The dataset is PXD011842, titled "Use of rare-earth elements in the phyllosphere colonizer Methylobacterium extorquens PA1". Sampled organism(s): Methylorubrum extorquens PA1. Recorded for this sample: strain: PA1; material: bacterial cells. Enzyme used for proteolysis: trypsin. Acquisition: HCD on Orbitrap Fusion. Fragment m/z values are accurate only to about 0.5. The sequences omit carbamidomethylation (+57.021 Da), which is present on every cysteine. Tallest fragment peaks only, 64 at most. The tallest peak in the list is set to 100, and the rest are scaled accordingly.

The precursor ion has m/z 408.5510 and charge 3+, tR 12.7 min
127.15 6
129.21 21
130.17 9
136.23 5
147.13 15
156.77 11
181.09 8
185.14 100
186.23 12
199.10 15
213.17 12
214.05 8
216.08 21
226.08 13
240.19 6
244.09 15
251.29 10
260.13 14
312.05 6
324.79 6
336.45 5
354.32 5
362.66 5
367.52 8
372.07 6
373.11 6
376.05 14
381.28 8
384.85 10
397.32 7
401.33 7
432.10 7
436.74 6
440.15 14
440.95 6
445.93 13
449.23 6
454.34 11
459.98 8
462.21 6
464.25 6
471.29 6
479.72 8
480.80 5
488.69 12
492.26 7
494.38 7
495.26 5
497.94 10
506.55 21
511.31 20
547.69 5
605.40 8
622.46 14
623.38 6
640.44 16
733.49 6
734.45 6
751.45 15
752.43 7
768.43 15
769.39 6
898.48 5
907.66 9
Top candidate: LVNEQENHLK
ID confidence: almost certain, 99%
Alternative assignments: none close
Precursor error: +0.5 ppm | Explained intensity: 41% | Bond coverage: 8 of 9 | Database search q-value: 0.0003 | Observed mass: 1222.631 Da | Residues the ladder does not order: L1-V2
Labelled peaks:
- y1-H2O, 129.21
- y1, 147.13
- a2, 185.14
- y3²⁺, 199.10
- b2, 213.17
- y2, 260.13
- y6²⁺, 384.85
- y3, 397.32
- y7²⁺, 449.23
- y4-NH3, 494.38
- y8²⁺, 506.55
- y4, 511.31
- y5, 640.44
- y6, 768.43
- y6+i, 769.39